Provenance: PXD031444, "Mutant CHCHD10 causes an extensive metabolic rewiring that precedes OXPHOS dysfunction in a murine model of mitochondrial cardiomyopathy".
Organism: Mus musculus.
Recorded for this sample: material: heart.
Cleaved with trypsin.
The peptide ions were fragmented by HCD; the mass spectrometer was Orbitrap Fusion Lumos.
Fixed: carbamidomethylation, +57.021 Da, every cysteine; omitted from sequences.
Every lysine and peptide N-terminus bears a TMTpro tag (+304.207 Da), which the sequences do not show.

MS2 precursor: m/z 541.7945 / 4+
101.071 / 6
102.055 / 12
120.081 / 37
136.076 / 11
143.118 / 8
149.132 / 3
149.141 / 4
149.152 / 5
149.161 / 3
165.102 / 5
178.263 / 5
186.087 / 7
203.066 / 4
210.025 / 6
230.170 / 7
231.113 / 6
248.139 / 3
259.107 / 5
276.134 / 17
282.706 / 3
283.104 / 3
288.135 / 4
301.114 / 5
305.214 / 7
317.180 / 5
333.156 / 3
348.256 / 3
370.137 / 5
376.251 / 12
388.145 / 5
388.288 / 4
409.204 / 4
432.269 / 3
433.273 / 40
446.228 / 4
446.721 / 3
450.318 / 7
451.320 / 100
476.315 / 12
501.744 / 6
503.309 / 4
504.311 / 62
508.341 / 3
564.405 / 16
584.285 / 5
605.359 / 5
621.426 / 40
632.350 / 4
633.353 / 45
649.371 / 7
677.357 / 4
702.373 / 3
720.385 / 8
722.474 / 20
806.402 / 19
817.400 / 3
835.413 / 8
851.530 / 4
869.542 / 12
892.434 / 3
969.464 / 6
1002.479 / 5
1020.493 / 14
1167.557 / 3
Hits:
#1 AGAESDGQFQFTGIK	confident, 99%
Modified residues: only the fixed ones; Elemental formula: C84[13C]14H152N20[15N]4O30; Intensity explained: 76%; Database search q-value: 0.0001; Protein: ATP synthase F(0) complex subunit k, mitochondrial (Atp5mk, Q78IK2); Residues: 2-16; Precursor neutral mass: 2163.149 Da; Residues the ladder does not order: none
Assigned peaks: 101.071 imm(Q) | 102.055 imm(E) | 120.081 imm(F) | 186.087 int GQ | 203.066 int SD | 248.139 int QF-28 | 276.134 int QF | 282.706 y2^2+ | 301.114 int DGQ | 305.214 whole tag | 333.156 int GQF | 348.256 a1 | 376.251 b1 | 388.145 int SDGQ | 433.273 b2 | 451.320 y1 | 476.315 a3 | 504.311 b3 | 564.405 y2 | 605.359 a4 | 621.426 y3 | 633.353 b4 | 702.373 b5-18 | 720.385 b5 | 722.474 y4 | 817.400 b6-18 | 835.413 b6 | 851.530 y5-18 | 869.542 y5 | 892.434 b7 | 1002.479 b8-18 | 1020.493 b8 | 1167.557 b9